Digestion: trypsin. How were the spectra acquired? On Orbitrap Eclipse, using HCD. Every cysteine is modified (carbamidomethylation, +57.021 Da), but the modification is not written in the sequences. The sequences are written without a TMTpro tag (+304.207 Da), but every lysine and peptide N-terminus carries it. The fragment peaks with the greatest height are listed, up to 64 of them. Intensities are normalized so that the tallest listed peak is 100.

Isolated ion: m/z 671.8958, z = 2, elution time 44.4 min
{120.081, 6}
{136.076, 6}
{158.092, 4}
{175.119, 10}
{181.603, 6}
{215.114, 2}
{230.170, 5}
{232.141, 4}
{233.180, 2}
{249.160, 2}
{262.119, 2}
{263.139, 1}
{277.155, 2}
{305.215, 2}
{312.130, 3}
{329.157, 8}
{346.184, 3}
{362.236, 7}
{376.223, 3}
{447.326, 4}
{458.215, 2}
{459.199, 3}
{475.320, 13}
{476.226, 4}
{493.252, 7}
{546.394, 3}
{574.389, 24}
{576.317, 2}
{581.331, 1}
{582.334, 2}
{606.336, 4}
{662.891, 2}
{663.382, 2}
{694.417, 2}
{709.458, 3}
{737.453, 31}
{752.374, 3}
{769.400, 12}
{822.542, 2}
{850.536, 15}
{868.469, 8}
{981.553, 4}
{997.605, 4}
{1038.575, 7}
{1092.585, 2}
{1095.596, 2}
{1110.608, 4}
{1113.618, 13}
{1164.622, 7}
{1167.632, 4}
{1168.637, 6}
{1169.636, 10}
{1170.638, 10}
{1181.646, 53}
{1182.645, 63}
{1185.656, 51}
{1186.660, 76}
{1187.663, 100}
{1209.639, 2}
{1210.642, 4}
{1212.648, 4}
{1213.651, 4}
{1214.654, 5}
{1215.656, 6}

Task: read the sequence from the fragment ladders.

The neutral mass is 1341.777 Da for the 2+ precursor at m/z 671.8958.

y series (read from the C-terminus; start 19.018, water plus a proton):
y1 175.119: +156.101 = R
y2 232.141: +57.022 = G
y3 346.184: +114.043 = N
y4 493.252: +147.068 = F
y5 606.336: +113.084 = L/I
y6 769.400: +163.064 = Y
y7 868.469: +99.069 = V
y8 981.553: +113.084 = L/I
Final y -> MH+: 361.23 = G with the terminal +304.21

The b-ion series, read from the N-terminus, with a start of 1.007 (one proton):
b1 362.236: +361.229 = G with the terminal +304.21
b2 475.320: +113.084 = L/I
b3 574.389: +99.069 = V
b4 737.453: +163.064 = Y
b5 850.536: +113.083 = L/I
b6 997.605: +147.069 = F
(MH+ - H2O) less the final b ion: 327.17 = a gap of unknown composition

The spectrum is assigned to GLVYIFNGR, calculated mass 1341.773 Da. These steps cannot tell L from I.

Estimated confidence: firm
Annotated peaks:
175.119 → y1
232.141 → y2
346.184 → y3
493.252 → y4
606.336 → y5
769.400 → y6
868.469 → y7
981.553 → y8
362.236 → b1
475.320 → b2
574.389 → b3
737.453 → b4
850.536 → b5
997.605 → b6
158.092 → y1-NH3
215.114 → y2-NH3
329.157 → y3-NH3
476.226 → y4-NH3
752.374 → y6-NH3
447.326 → a2
546.394 → a3
709.458 → a4
822.542 → a5
662.891 → parent-H2O++
663.382 → parent-NH3++
376.223 → int(LVY)
120.081 → imm. F
136.076 → imm. Y
305.215 → cleaved tag